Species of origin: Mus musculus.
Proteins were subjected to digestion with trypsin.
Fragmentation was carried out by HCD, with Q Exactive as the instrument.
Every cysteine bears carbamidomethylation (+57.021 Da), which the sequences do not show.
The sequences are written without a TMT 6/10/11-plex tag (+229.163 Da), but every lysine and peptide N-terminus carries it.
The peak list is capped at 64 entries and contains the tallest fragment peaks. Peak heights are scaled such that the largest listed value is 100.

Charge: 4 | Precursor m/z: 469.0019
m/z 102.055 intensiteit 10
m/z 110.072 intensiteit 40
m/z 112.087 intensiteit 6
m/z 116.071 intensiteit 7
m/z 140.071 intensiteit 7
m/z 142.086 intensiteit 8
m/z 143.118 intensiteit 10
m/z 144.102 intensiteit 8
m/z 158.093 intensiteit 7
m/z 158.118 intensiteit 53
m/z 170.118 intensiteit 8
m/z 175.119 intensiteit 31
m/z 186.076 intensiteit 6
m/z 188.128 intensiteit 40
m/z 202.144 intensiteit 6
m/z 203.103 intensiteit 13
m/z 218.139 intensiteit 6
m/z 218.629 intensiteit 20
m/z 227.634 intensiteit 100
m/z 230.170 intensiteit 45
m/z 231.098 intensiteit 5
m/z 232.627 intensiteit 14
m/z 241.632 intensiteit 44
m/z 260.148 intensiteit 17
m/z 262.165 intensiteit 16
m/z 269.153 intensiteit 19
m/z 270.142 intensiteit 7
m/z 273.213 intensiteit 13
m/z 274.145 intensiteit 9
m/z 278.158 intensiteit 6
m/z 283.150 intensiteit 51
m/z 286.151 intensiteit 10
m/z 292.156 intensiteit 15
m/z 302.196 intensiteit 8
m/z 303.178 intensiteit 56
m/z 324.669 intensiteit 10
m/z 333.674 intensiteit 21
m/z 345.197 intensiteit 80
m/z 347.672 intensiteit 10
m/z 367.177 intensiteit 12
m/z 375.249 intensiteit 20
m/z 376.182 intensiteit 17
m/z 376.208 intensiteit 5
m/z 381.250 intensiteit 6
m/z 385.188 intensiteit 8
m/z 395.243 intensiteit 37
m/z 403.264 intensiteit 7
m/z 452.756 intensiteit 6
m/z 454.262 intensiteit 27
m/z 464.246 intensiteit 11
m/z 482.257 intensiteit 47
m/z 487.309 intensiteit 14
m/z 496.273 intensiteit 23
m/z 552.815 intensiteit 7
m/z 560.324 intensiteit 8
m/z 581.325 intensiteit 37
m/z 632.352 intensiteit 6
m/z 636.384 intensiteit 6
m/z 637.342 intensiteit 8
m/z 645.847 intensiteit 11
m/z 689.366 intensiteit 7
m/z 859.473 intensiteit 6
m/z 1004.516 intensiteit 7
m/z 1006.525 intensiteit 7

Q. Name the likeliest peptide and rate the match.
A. DHTEGLSDKEQR
Confidence: firm, 99%

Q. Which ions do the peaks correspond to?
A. 175.119 y1; 303.178 y2; 395.243 y4^2+; 452.756 y5^2+; 496.273 y6^2+; 552.815 y7^2+; 581.325 y8^2+; 645.847 y9^2+; 345.197 b1; 482.257 b2; 241.632 b2^2+; 292.156 b3^2+; 385.188 b5^2+; 158.093 y1-NH3; 286.151 y2-NH3; 464.246 b2-H2O; 232.627 b2-H2O^2+; 283.150 b3-H2O^2+; 347.672 b4-H2O^2+; 376.182 b5-H2O^2+; 454.262 a2; 203.103 internal-TE-CO; 231.098 internal-TE; 487.309 internal-KE; 560.324 internal-SDK; 689.366 internal-SDKE; 102.055 E immonium; 110.072 H immonium; 112.087 R-NH3 immonium; 230.170 cleaved tag

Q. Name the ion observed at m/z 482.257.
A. mz=482.257; ion=b2; description=the first 2 residues (DH), charge 1+

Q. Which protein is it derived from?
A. Methylmalonic aciduria type A homolog, mitochondrial (Mmaa, Q8C7H1), residues 70 to 81.

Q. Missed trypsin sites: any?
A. It contains 1, located after K9.

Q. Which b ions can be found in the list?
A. b1, b2, b3 and b5.